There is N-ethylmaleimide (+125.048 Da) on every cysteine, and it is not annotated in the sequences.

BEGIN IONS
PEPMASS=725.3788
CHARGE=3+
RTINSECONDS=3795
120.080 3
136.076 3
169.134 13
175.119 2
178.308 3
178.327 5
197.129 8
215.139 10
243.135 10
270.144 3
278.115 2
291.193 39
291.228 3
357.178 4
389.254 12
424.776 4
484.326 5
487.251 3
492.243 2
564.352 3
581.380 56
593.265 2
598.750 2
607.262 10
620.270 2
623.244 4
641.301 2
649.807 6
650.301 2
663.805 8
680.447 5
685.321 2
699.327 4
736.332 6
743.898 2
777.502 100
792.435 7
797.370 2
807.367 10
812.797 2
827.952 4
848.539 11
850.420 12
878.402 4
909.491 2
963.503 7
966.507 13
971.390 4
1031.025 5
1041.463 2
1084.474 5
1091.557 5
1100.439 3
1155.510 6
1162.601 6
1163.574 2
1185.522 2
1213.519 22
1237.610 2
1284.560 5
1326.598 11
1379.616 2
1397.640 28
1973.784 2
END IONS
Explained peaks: y(1) 175.119 | y(4) 484.326 | y(5) 581.380 | y(5)(2+) 291.193 | y(6) 680.447 | y(7) 777.502 | y(7)(2+) 389.254 | y(8) 848.539 | y(8)(2+) 424.776 | y(15)(2+) 792.435 | y(16)(2+) 827.952 | y(17)(2+) 909.491 | y(18)(2+) 966.507 | y(19)(2+) 1031.025 | b(2) 243.135 | b(3) 357.178 | b(10) 1084.474 | b(11) 1213.519 | b(11)(2+) 607.262 | b(12) 1326.598 | b(12)(2+) 663.805 | b(13) 1397.640 | b(13)(2+) 699.327 | y(5)-NH3 564.352 | b(11)-NH3(2+) 598.750 | b(13)-H2O 1379.616 | a(2) 215.139 | a(11) 1185.522 | int. PV-CO 169.134 | int. PV 197.129 | int. NY 278.115 | int. PHSDGE 623.244 | Y immonium 136.076
First choice: IENYAPHSDGELAPVPPLVR
P(correct): 0.99
Modified residues: none
Molecular formula: C98H152N26O30
Backbone bonds with an ion: 13 of 19
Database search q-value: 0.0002
Taxon: Rhodotorula toruloides

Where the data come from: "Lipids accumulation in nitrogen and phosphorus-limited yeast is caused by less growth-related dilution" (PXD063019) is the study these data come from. The study's record names Yarrowia lipolytica and Rhodotorula toruloides. Recorded for this sample: strain: IFO0880; material: cells; method: label-free data-dependent acquisition, Orbitrap Fusion Lumos. The peptides come from proteins digested with trypsin. The experiment used HCD for fragmentation.